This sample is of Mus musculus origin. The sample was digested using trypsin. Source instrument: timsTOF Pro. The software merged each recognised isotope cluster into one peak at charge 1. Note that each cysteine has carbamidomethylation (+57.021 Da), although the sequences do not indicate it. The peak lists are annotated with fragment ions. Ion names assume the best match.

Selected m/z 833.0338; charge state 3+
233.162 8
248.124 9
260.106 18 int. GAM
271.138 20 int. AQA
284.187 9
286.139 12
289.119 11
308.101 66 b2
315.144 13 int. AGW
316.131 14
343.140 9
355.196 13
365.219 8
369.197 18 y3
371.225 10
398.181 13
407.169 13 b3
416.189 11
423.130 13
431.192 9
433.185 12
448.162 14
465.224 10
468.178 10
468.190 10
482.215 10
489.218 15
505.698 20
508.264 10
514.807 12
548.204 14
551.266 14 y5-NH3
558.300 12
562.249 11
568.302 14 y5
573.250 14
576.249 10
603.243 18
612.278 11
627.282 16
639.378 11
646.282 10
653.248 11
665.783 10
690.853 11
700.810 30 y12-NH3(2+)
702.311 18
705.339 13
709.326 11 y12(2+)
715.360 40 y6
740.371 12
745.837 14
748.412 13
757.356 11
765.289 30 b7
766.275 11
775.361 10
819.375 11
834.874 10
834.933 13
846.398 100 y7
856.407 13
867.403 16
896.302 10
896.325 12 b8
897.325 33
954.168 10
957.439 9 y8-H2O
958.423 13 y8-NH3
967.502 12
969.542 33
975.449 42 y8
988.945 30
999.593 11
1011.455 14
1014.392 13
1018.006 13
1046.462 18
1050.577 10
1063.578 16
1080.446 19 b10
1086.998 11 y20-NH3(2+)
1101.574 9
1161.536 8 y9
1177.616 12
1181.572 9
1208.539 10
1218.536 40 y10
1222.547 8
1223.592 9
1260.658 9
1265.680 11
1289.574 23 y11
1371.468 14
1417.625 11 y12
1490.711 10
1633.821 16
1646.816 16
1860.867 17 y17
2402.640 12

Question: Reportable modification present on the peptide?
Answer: Yes, it is modified: deamidation on N5.

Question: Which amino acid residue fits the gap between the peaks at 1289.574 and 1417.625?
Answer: Peak-to-peak difference 128.051; matches glutamine (Q), residue mass 128.059.

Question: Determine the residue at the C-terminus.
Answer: Residue: arginine (R).

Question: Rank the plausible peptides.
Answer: FCVDN(+0.98)GAMIAQAGWEMFQAGHR - probable